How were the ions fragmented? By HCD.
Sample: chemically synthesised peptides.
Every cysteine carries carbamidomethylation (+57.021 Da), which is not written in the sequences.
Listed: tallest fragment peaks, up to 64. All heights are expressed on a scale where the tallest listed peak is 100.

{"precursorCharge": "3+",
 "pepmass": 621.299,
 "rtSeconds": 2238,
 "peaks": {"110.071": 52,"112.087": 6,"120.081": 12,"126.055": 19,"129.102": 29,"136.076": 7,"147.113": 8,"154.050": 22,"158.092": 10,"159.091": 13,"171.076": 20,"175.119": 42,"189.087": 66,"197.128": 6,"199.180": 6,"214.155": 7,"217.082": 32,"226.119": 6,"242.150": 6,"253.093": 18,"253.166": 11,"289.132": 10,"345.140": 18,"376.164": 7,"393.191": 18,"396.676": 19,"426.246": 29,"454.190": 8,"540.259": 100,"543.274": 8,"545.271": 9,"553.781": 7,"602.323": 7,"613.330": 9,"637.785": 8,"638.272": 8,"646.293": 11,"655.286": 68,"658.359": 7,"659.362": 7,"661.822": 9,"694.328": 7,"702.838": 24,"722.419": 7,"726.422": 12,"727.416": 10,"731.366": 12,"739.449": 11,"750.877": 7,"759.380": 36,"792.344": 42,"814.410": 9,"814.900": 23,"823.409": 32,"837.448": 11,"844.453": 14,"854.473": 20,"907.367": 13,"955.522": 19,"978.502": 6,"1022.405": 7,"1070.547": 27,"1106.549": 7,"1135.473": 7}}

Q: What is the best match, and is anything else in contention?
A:
  SEQLLRIDDHDFSMR [99%]

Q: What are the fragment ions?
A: [(175.119, "y1"), (393.191, "y3"), (540.259, "y4"), (655.286, "y5"), (792.344, "y6"), (396.676, "y6 2+"), (907.367, "y7"), (454.190, "y7 2+"), (1022.405, "y8"), (1135.473, "y9"), (646.293, "y10 2+"), (702.838, "y11 2+"), (759.380, "y12 2+"), (823.409, "y13 2+"), (217.082, "b2"), (345.140, "b3"), (727.416, "b6"), (955.522, "b8"), (1070.547, "b9"), (661.822, "b11 2+"), (158.092, "y1-NH3"), (289.132, "y2-NH3"), (376.164, "y3-NH3"), (637.785, "y10-NH3 2+"), (694.328, "y11-NH3 2+"), (814.410, "y13-H2O 2+"), (814.900, "y13-NH3 2+"), (189.087, "a2"), (214.155, "int(QL-CO)"), (242.150, "int(QL)"), (253.093, "int(DH)"), (110.071, "immonium H"), (112.087, "immonium R-NH3"), (120.081, "immonium F")]

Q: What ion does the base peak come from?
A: At m/z 540.259: y4, corresponding to the last 4 residues (FSMR), charge 1+.

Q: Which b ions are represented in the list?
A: b2, b3, b6, b8, b9 and b11.

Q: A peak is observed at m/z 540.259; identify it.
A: m/z: 540.259 | Ion: y4 | Description: the last 4 residues (FSMR), charge 1+